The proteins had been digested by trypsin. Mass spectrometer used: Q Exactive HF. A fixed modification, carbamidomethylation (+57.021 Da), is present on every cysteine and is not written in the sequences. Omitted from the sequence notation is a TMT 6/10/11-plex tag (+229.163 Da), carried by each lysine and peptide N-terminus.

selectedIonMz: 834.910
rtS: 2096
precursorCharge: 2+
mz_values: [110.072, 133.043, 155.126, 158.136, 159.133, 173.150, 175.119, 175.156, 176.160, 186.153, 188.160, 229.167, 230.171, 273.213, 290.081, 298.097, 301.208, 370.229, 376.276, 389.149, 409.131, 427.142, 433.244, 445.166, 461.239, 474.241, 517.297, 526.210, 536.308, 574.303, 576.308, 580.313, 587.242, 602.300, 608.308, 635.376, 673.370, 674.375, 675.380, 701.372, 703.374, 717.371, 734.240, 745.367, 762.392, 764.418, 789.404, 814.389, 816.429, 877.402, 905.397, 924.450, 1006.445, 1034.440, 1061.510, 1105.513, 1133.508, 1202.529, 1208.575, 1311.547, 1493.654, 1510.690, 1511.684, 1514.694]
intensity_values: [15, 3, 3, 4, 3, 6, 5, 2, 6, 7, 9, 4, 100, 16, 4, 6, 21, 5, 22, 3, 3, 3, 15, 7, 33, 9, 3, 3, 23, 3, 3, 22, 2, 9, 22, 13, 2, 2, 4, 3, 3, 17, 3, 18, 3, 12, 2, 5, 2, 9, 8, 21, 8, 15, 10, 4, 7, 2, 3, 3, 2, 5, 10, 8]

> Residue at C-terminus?
Lysine (K).

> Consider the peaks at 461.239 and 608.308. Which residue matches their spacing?
That is a gap of 147.069, so it matches phenylalanine (F) (residue mass 147.068).

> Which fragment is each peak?
376.276: y1+
536.308: y2+
635.376: y3+
764.418: y4+
924.450: y5+
1061.510: y6+
1208.575: y7+
301.208: b1+
461.239: b2+
608.308: b3+
745.367: b4+
905.397: b5+
1034.440: b6+
1133.508: b7+
273.213: a1+
433.244: a2+
580.313: a3+
717.371: a4+
877.402: a5+
1006.445: a6+
1105.513: a7+
290.081: int. CE
298.097: int. HC
389.149: int. CEV
409.131: int. HCE-H2O
427.142: int. HCE
445.166: int. CFH
526.210: int. HCEV
110.072: immonium H
133.043: immonium C(cam)
230.171: tag ion

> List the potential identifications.
ACFHCEVCK
Match probability: 99%

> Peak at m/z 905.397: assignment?
The peak at m/z 905.397 comes from b5+, that is, the first 5 residues (ACFHC), charge 1+.

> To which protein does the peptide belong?
Nebulin-related-anchoring protein (Nrap, Q80XB4), residues 29 to 37.